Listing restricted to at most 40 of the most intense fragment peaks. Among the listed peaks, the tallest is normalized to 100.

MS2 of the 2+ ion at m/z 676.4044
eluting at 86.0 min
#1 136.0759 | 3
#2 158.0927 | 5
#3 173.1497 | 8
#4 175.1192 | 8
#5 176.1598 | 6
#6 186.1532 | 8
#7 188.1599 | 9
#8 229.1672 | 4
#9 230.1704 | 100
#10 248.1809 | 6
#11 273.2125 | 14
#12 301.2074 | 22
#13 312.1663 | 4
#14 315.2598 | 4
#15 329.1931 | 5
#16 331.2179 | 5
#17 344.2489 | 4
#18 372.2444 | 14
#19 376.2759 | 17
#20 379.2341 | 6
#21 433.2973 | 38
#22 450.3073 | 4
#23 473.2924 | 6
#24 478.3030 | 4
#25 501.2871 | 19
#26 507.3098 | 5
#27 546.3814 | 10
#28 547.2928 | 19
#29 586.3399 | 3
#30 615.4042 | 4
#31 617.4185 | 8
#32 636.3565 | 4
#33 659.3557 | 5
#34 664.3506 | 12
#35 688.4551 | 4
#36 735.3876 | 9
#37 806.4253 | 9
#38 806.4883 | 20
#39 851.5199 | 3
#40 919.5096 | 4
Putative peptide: (tmt)-AAEYAAIGK(tmt)
Reliability: 0.99
Cleavages seen: 8 of 8
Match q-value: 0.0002
Stretches of unproven order: none
Annotated peaks: 136.0759 = imm Y, 230.1704 = tag ion, 273.2125 = a(1), 301.2074 = b(1), 344.2489 = a(2), 372.2444 = b(2), 376.2759 = y(1), 433.2973 = y(2), 473.2924 = a(3), 501.2871 = b(3), 546.3814 = y(3), 617.4185 = y(4), 636.3565 = a(4), 664.3506 = b(4), 688.4551 = y(5), 735.3876 = b(5), 806.4253 = b(6), 851.5199 = y(6), 919.5096 = b(7)

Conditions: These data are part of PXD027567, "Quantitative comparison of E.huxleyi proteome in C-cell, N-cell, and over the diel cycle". Sample source (organism): Emiliania huxleyi. enzyme=trypsin. Run on Q Exactive HF, fragmented with HCD.